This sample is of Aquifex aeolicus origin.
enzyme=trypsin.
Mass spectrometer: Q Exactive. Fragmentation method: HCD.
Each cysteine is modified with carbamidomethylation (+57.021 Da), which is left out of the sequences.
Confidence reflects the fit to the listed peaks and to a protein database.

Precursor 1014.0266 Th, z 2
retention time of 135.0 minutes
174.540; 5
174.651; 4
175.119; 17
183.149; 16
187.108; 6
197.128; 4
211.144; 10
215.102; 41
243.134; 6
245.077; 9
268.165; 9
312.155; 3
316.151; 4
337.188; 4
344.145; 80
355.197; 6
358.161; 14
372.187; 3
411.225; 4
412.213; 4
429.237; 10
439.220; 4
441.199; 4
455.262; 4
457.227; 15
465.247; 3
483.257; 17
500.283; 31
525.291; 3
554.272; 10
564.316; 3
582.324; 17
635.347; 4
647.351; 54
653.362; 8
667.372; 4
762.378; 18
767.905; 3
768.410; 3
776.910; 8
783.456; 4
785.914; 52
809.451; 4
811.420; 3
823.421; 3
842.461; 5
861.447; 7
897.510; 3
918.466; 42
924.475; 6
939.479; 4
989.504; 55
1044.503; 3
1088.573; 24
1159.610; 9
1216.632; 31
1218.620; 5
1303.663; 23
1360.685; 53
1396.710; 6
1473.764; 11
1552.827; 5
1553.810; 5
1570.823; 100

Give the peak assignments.
y1 +R 175.12
y4 +PLD 500.28
y5 +F 647.35
y6 +D 762.38
y7 +V 861.45
y8 +G 918.47
y9 +A 989.50
y10 +V 1088.57
y11 +A 1159.61
y12 +G 1216.63
y13 +S 1303.66
y14 +G 1360.69
y15 +L 1473.76
y16 +P 1570.82
y16(2+) 785.91
y17(2+) +L 842.46
b2 +VD 215.10
b3 +E 344.15
b4 +L 457.23
b6 +PL 667.37
b8 +GS 811.42
b10 +GA 939.48
y4-17 483.26
y16-18(2+) 776.91
b4-18 439.22
a2 187.11
a3 316.15
a4 429.24
internal LP-28 183.15
internal LP 211.14
internal EL 243.13
internal DE 245.08
internal PLG 268.17
internal PLGS 355.20
internal DEL 358.16

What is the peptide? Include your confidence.
1. VDELPLGSGAVAGVDFPLDR	99%